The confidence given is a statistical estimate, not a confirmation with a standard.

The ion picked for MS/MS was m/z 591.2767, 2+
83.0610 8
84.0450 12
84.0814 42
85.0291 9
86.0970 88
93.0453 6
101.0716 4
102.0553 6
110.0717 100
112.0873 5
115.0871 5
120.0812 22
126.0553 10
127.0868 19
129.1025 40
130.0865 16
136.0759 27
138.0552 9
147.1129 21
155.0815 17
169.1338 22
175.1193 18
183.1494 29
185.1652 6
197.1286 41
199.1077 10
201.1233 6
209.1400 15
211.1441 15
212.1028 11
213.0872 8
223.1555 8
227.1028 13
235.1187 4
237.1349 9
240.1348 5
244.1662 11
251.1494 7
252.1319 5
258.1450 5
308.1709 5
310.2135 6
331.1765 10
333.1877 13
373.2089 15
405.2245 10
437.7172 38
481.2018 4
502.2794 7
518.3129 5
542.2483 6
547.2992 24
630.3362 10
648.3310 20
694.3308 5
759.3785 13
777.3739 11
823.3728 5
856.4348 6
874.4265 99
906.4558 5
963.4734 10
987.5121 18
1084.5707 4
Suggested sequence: GPGFQ(+0.98)M(+15.99)PFAGR (0.75) / something unlisted (0.25)
Peak labels: imm. R-17 112.0873, imm. F 120.0812, a2 127.0868, b2 155.0815, y1 175.1193, b3 212.1028, y5 547.2992, y6-64 630.3362, y6 694.3308, y7-64 759.3785, y7 823.3728, y9-64 963.4734

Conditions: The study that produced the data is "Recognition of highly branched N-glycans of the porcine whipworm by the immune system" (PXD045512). Species of origin: Trichuris suis. Protease for the digest: trypsin. The measurements were made on Q Exactive.